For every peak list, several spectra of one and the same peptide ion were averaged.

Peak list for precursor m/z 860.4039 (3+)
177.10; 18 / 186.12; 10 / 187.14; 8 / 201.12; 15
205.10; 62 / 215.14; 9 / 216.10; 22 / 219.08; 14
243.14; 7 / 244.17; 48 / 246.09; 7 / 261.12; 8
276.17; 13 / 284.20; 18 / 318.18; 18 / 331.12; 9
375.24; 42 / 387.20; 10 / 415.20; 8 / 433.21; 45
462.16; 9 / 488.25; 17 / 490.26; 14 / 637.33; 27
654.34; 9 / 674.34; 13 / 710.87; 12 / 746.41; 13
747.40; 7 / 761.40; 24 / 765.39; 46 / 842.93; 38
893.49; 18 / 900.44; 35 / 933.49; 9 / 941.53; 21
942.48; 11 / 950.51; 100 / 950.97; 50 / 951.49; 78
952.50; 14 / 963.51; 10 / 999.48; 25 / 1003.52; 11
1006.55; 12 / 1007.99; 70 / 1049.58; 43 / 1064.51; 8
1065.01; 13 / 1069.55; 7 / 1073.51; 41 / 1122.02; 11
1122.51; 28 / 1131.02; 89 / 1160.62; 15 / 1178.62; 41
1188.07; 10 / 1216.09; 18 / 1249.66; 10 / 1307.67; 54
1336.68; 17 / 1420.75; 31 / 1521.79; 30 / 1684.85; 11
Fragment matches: 177.10 a2, 186.12 int(GK), 187.14 int(TL-CO), 201.12 int(VT), 205.10 b2, 215.14 int(TL), 243.14 int(LE), 276.17 y2, 318.18 b3, 375.24 y3, 415.20 b4-H2O, 433.21 b4, 490.26 y4, 637.33 y5, 654.34 y11^2, 710.87 y12^2, 761.40 y13^2, 765.39 y6, 842.93 y14^2, 893.49 y7, 900.44 y15^2, 950.51 y8, 950.97 y16^2, 999.48 y17-H2O^2, 1049.58 y9, 1065.01 y18-H2O^2, 1122.51 y19-H2O^2, 1160.62 y10-H2O, 1178.62 y10, 1307.67 y11, 1420.75 y12, 1521.79 y13, 1684.85 y14
Call: FGIDMN(deam)TDYTLEEVGKQFDVTR (prob. 0.99)
Modifications: deamidation on N6 | Formula: C113H171N27O40S | Cleavages seen: 18 of 21 | Species: Escherichia coli

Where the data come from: The sample was sourced from Escherichia coli. Fragmentation mode: HCD.